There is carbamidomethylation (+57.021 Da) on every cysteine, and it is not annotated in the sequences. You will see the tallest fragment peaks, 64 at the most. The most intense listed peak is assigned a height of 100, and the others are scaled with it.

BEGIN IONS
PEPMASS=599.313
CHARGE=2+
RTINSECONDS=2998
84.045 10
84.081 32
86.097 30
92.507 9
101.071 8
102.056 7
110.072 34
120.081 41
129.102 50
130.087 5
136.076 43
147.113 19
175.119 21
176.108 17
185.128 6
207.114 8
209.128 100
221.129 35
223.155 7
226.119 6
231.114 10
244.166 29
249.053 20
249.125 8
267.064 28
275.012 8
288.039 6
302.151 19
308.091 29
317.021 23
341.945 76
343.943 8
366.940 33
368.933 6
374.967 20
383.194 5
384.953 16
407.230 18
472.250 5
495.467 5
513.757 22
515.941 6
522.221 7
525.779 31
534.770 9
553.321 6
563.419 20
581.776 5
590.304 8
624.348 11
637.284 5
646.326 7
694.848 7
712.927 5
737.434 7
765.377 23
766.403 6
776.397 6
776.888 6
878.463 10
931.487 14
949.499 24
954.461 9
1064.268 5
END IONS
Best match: FTAIKDDYPK [secure, 99%]
Modified residues: none; Calculated monoisotopic mass: 1196.6077 Da; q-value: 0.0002; Precursor neutral mass: 1196.611 Da
Labelled peaks: 147.113 is y1 | 244.166 is y2 | 407.230 is y3 | 637.284 is y5 | 765.377 is y6 | 383.194 is y6 2+ | 878.463 is y7 | 949.499 is y8 | 525.779 is y9 2+ | 249.125 is b2 | 954.461 is b8 | 129.102 is y1-H2O | 130.087 is y1-NH3 | 931.487 is y8-H2O | 231.114 is b2-H2O | 302.151 is b3-H2O | 221.129 is a2 | 590.304 is prec-H2O 2+ | 522.221 is internal KDDY | 84.081 is imm. K-NH3 | 86.097 is imm. L/I | 120.081 is imm. F | 136.076 is imm. Y

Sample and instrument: Experimental condition: organism: Ixodes scapularis; material: saliva. Protein cleavage by trypsin. Run on Q Exactive.